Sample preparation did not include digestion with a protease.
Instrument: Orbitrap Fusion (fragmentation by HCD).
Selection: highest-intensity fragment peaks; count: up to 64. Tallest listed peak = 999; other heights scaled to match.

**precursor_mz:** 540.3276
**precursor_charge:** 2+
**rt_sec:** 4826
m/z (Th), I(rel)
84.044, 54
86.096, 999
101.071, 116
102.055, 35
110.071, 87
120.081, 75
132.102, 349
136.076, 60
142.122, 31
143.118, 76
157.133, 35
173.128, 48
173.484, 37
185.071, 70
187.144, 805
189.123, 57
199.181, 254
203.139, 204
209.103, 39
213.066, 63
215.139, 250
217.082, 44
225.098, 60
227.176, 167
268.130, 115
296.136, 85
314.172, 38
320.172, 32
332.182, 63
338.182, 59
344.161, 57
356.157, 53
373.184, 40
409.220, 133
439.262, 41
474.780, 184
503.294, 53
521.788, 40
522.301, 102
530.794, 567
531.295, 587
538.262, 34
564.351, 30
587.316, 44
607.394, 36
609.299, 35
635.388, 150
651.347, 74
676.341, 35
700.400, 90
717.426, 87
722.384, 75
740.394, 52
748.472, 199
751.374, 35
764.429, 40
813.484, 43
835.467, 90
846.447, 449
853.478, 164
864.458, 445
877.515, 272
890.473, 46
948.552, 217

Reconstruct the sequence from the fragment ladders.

Precursor record: m/z 540.3276 | charge 2+ | neutral mass 1078.641 Da.

From a start of water plus a proton (19.018), the y ions read from the C-terminal end:
y1 132.102: +113.084 = L/I
y2 203.139: +71.037 = A
y3 332.182: +129.043 = E
y? 740.394: +408.212 = residues left unassigned
y? 853.478: +113.084 = L/I
Between the last y ion and the whole peptide (MH+): 226.17 = a gap consistent with L/I + L/I

Here is the b series, read from the N-terminus and starting from a proton (1.007):
b2 227.176: +226.169 = a gap consistent with L/I + L/I
b? 564.351: +337.175 = residues left unassigned
b? 635.388: +71.037 = A
b? 748.472: +113.084 = L/I
b? 877.515: +129.043 = E
b? 948.552: +71.037 = A
(MH+ - H2O) less the final b ion: 113.09 = L/I

From b 564.351, y 740.394 and the neutral mass: 224.09 = possibly H + S (order not shown)

Combined: (226.169 Da)L(224.09 Da)ALEAL. These steps give only the mass of each gap. Any L could be I.

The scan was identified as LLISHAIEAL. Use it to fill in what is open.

226.169 Da is LL, whose residues add up to 226.168.
224.09 Da is SH, whose residues add up to 224.091.
Peptide mass: 1078.639 Da (calculated).

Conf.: 0.99
Peak labels:
* 132.102 = y1
* 203.139 = y2
* 332.182 = y3
* 740.394 = y7
* 853.478 = y8
* 227.176 = b2
* 564.351 = b5
* 635.388 = b6
* 748.472 = b7
* 877.515 = b8
* 439.262 = b8²⁺
* 948.552 = b9
* 474.780 = b9²⁺
* 314.172 = y3-H2O
* 722.384 = y7-H2O
* 835.467 = y8-H2O
* 199.181 = a2
* 607.394 = a6
* 209.103 = internal HA
* 225.098 = internal SH
* 296.136 = internal SHA
* 320.172 = internal ISH-H2O
* 338.182 = internal ISH
* 409.220 = internal ISHA
* 84.044 = E-H2O immonium
* 86.096 = L/I immonium
* 102.055 = E immonium
* 110.071 = H immonium